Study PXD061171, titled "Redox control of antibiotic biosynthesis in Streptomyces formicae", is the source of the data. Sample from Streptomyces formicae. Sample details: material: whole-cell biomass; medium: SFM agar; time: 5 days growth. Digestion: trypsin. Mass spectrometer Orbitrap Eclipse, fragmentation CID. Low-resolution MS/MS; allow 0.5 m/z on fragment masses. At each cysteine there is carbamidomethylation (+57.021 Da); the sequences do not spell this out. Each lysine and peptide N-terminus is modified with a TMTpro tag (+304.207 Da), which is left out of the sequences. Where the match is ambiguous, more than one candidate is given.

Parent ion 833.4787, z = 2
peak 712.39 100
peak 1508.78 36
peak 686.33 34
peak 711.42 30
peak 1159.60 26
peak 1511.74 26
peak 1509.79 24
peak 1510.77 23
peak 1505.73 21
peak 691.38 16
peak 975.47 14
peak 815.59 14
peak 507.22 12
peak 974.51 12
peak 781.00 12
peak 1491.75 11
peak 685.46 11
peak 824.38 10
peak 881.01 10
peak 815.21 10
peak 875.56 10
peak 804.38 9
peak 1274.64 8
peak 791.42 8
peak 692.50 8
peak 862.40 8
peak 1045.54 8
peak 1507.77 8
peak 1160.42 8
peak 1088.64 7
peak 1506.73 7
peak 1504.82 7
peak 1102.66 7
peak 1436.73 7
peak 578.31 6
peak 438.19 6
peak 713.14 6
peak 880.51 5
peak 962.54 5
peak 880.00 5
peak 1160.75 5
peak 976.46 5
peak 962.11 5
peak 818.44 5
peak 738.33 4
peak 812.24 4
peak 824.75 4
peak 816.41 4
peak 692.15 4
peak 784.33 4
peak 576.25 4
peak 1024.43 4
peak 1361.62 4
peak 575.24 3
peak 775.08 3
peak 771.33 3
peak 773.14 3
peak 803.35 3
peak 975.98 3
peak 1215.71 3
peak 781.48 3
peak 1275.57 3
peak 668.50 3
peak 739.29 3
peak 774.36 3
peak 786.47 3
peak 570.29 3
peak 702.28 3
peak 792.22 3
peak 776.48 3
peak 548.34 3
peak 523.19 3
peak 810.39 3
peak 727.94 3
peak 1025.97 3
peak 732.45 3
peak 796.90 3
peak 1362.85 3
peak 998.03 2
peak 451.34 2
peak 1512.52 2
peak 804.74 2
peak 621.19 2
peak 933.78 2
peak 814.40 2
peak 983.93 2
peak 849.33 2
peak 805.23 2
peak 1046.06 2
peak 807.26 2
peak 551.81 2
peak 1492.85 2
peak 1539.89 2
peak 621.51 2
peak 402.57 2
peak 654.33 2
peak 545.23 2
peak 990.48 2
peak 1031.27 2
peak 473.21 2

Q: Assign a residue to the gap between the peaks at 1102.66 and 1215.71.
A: A gap of 113.05 fits leucine or isoleucine (L/I), residue mass 113.08.

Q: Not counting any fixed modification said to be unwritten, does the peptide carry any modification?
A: No, there is none to report.

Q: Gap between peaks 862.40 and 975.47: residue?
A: They sit 113.07 apart, and that matches leucine or isoleucine (L/I) (residue mass 113.08).

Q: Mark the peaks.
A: y5 (621.19), y7 +VA (791.42), y8 +A (862.40), y9 +L (975.47), y10 +L (1088.64), y11 +A (1159.60), y12 +D (1274.64), b2 +SD (507.22), b3 +A (578.31), b4 +L (691.38), b5 +L (804.38), b6 +A (875.56), b7 +V (974.51), b8 +A (1045.54), b9 +G (1102.66), b10 +L (1215.71), b12 +FE (1491.75), b5-H2O (786.47), a5 (776.48), prec-H2O^2+ (824.38), y11 iso1 (1160.42), y12 iso1 (1275.57), b12 iso1 (1492.85)

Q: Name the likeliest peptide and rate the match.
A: SDALLAVAGLFER (almost certain, 99%)

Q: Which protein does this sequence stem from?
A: Superfamily I DNA and RNA helicase and helicase subunits (KY5_2959, A0A291Q909), residues 158 to 170; the same sequence is also encoded elsewhere (other genes: 1).

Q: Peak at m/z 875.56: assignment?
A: m/z 875.56 is assigned as b6, that is, the first 6 residues (SDALLA), charge 1+.

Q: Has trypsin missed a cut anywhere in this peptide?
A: No missed cleavages.